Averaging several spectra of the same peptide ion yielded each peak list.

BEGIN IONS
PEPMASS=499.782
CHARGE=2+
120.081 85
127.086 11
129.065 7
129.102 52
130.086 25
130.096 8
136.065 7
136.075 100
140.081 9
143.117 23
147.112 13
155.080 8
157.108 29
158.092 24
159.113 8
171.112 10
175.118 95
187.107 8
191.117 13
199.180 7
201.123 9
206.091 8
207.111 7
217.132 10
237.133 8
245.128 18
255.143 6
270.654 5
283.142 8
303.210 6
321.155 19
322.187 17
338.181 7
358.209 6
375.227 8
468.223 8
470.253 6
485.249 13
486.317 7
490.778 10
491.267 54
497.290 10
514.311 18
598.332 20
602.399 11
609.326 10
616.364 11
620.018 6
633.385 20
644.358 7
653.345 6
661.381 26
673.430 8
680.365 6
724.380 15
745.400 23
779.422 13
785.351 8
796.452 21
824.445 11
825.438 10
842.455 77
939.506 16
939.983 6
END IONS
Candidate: RPFIFYR - 99%
Modified residues: none
Formula: C50H71N13O9
Monoisotopic mass: 997.5498 Da
Matched intensity: 66%
Backbone bonds with an ion: 6 of 6
Protein: Interleukin-37 (IL37, Q9NZH6)
Position in protein: 152-158
Species: Homo sapiens
Residues the ladder does not order: none
Assignments: 136.075 (imm. Y) | 175.118 (y1+) | 120.081 (imm. F) | 842.455 (y6+) | 491.267 (p-NH3++) | 157.108 (y1-H2O+) | 661.381 (b5+) | 158.092 (y1-NH3+) | 745.400 (y5+) | 796.452 (a6+) | 633.385 (a5+) | 598.332 (y4+) | 321.155 (y2-NH3+) | 245.128 (PF internal) | 514.311 (b4+) | 322.187 (b5-H2O++) | 485.249 (y3+) | 824.445 (b6+) | 217.132 (PF-CO internal) | 497.290 (b4-NH3+) | 490.778 (p-H2O++) | 825.438 (b6+ M+1) | 237.133 (b2-NH3+) | 468.223 (y3-NH3+) | 644.358 (b5-NH3+) | 338.181 (y2+) | 486.317 (a4+) | 358.209 (PFI internal)

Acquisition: Species of origin: Homo sapiens. Fragmentation used: HCD.